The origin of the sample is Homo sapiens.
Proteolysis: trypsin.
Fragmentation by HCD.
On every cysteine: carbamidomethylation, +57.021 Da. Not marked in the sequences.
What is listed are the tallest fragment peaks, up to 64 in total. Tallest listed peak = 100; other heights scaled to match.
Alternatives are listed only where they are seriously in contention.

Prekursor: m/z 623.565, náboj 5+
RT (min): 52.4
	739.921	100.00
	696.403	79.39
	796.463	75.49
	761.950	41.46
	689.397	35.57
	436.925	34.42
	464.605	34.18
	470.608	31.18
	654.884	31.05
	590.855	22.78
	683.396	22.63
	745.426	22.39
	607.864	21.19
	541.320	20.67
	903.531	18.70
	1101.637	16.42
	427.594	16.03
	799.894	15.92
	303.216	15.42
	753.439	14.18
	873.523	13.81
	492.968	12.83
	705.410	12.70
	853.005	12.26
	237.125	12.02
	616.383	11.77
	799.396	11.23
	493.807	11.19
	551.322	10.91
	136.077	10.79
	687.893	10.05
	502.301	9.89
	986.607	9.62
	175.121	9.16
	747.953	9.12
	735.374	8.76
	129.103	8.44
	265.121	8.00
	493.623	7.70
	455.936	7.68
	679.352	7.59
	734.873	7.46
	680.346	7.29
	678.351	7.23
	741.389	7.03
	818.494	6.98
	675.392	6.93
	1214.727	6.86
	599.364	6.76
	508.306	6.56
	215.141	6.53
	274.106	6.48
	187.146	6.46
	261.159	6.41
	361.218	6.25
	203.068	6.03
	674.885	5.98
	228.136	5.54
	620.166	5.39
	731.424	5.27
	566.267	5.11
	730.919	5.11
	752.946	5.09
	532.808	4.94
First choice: EARRRAVIEVQTLITYIDLKEALEKR, 0.99
Mods: none | Formula: C137H237N41O41 | Intensity explained: 75% | Protein's organism: Homo sapiens | Measured neutral mass: 3112.789 Da
Peak labels:
	739.921	100.00 <y12(2+)>
	696.403	79.39 <b12-H2O(2+)>
	796.463	75.49 <y13(2+)>
	761.950	41.46 <b13(2+)>
	689.397	35.57 <y11(2+)>
	436.925	34.42 <b11(3+)>
	464.605	34.18 <?>
	470.608	31.18 <b12(3+)>
	654.884	31.05 <b11(2+)>
	590.855	22.78 <b10(2+)>
	683.396	22.63 <?>
	745.426	22.39 <y6>
	607.864	21.19 <y10(2+)>
	541.320	20.67 <b9(2+)>
	903.531	18.70 <y15(2+)>
	1101.637	16.42 <y9>
	427.594	16.03 <?>
	799.894	15.92 <?>
	303.216	15.42 <y2>
	753.439	14.18 <b13-NH3(2+)>
	873.523	13.81 <y7>
	492.968	12.83 <?>
	705.410	12.70 <b12(2+)>
	853.005	12.26 <y14(2+)>
	237.125	12.02 <int TY-CO>
	616.383	11.77 <y5>
	799.396	11.23 <?>
	493.807	11.19 <y8(2+)>
	551.322	10.91 <y9(2+)>
	136.077	10.79 <immonium Y>
	687.893	10.05 <?>
	502.301	9.89 <?>
	986.607	9.62 <y8>
	175.121	9.16 <y1>
	747.953	9.12 <?>
	735.374	8.76 <?>
	129.103	8.44 <?>
	265.121	8.00 <int TY>
	493.623	7.70 <?>
	455.936	7.68 <?>
	679.352	7.59 <?>
	734.873	7.46 <?>
	680.346	7.29 <?>
	678.351	7.23 <?>
	741.389	7.03 <?>
	818.494	6.98 <b14(2+)>
	675.392	6.93 <?>
	1214.727	6.86 <y10>
	599.364	6.76 <?>
	508.306	6.56 <b13(3+)>
	215.141	6.53 <int TL>
	274.106	6.48 <?>
	187.146	6.46 <int TL-CO>
	261.159	6.41 <?>
	361.218	6.25 <b9(3+)>
	203.068	6.03 <?>
	674.885	5.98 <?>
	228.136	5.54 <int VQ>
	620.166	5.39 <p-NH3(5+)>
	731.424	5.27 <y12-H2O(2+) M+1>
	566.267	5.11 <?>
	730.919	5.11 <y12-H2O(2+)>
	752.946	5.09 <b13-H2O(2+)>
	532.808	4.94 <b9-NH3(2+)>